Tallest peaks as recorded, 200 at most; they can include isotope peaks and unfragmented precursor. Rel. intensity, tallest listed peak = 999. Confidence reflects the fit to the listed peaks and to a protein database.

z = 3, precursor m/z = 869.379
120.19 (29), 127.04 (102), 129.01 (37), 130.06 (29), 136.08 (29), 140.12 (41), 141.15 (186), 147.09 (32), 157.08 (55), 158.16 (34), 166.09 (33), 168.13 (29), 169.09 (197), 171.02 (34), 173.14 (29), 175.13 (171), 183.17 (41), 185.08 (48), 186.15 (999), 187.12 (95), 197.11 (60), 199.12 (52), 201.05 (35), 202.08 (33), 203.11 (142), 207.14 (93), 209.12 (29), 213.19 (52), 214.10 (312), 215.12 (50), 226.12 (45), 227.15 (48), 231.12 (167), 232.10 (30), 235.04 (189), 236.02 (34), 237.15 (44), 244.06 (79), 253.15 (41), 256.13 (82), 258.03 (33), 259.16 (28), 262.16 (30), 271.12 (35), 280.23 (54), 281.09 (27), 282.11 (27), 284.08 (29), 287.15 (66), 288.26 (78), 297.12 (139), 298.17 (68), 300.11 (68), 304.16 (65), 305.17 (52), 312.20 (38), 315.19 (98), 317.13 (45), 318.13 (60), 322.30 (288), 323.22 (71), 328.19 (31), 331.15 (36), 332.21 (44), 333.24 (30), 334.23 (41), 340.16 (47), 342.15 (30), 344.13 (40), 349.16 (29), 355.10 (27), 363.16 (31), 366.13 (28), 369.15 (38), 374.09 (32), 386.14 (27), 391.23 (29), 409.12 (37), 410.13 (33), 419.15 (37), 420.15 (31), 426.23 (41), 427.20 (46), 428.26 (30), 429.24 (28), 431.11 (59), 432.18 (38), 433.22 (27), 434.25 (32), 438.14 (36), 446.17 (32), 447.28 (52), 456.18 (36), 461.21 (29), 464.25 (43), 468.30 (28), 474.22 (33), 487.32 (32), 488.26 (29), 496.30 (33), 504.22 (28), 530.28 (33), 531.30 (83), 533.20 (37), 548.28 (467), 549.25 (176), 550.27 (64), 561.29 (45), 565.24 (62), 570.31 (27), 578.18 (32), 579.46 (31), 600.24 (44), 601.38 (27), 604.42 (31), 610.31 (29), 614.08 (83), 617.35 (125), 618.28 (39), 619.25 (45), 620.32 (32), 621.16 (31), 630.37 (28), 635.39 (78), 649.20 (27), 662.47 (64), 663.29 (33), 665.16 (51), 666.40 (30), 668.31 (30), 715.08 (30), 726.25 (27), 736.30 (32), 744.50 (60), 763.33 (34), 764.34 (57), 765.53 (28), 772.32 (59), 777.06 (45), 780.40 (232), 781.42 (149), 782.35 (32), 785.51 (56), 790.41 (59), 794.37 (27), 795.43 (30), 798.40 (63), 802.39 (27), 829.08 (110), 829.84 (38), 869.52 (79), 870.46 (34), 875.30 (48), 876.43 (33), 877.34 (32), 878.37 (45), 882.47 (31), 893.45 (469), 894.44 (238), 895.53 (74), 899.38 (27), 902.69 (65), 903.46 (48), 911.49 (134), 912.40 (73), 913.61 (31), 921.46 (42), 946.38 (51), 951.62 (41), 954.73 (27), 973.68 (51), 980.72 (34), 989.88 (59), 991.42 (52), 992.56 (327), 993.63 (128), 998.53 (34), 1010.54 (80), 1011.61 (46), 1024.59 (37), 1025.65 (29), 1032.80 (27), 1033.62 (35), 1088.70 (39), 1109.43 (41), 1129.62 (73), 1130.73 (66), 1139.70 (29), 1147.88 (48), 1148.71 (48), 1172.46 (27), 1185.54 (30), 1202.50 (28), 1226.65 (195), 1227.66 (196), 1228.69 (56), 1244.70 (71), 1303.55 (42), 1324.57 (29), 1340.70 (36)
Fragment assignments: 175.13 -> y(1)+ +R, 322.30 -> y(2)+ +F, 548.28 -> y(4)+ +PE, 878.37 -> y(6)+ +YS[+79.9663], 991.42 -> y(7)+ +L, 1227.66 -> y(9)+ +HV, 1324.57 -> y(10)+ +P, 214.10 -> b(2)+ +NV, 315.19 -> b(3)+ +T, 531.30 -> b(5)+ +ES, 617.35 -> y(5)-H3PO4+, 780.40 -> y(6)-H3PO4+, 893.45 -> y(7)-H3PO4+, 992.56 -> y(8)-H3PO4+, 1129.62 -> y(9)-H3PO4+, 1226.65 -> y(10)-H3PO4+, 1340.70 -> y(11)-H3PO4+, 829.08 -> y(15)-H3PO4++, 297.12 -> b(3)-H2O+, 186.15 -> a(2)+, 911.49 -> a(9)+, 614.08 -> y(10)-H3PO4++ or y(9)++, 120.19 -> imm F, 136.08 -> imm Y, 549.25 -> y(4)+ 13C, 781.42 -> y(6)-H3PO4+ 13C, 894.44 -> y(7)-H3PO4+ 13C, 993.63 -> y(8)-H3PO4+ 13C, 1228.69 -> y(9)+ 13C
Peptide: NVTESSSFSGGDNPHVLYS[+79.9663]PEFR, 95%
Intensity explained: 41% | Bond coverage: 10 of 22 | Organism: Mus musculus

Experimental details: The origin of the sample is Mus musculus. Instrument: Orbitrap Fusion Lumos. The fragment scans are low resolution (about ±0.5 m/z).